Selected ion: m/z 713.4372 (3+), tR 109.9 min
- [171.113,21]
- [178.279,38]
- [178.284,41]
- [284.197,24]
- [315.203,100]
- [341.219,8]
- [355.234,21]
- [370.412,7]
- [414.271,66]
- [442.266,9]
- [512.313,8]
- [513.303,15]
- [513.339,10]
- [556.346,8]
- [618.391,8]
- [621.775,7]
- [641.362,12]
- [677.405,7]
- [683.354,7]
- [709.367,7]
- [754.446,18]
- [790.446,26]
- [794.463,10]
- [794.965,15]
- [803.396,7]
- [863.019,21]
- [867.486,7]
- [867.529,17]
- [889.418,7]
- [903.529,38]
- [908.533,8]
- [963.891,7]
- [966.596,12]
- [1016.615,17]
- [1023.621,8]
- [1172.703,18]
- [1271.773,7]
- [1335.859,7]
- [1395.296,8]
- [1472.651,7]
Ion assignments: 315.20 = y3 +PAK; 414.27 = y4 +V; 513.34 = y5 +V; 790.45 = y7 +NY; 903.53 = y8 +L; 1016.62 = y9 +L; 1172.70 = y11 +GV; 1271.77 = y12 +V; 171.11 = b2 +AV; 284.20 = b3 +L; 355.23 = b4 +A; 442.27 = b5 +S; 513.30 = b6 +A; 641.36 = b8 +GA; 754.45 = b9 +L; 867.53 = b10 +L; 966.60 = b11 +V; 1023.62 = b12 +G; 341.22 = int. LLN
Putative peptide: AVLASAGALLVGVLLNYVVPAK
Confidence: very strong
Molecular formula: C101H172N24O26; Precursor error: +1.1 ppm; Explained intensity: 65%; Bond coverage: 16 of 21; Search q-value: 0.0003; Species: Bacillus subtilis; Neutral mass: 2137.290 Da; Stretches of unproven order: A1-V2, G7-A8, N16-Y17, P20-K22

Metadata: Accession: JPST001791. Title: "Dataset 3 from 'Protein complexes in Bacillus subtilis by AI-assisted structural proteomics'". Biological source: Bacillus subtilis subsp. subtilis str. 168. The sample: strain: 168; material: cells, soluble proteome; treatment: in-cell crosslinking with DSSO; extract: crosslinked peptides enriched by cation exchange and size exclusion chromatography. The protease here was trypsin. Acquisition was done on Orbitrap Fusion Lumos.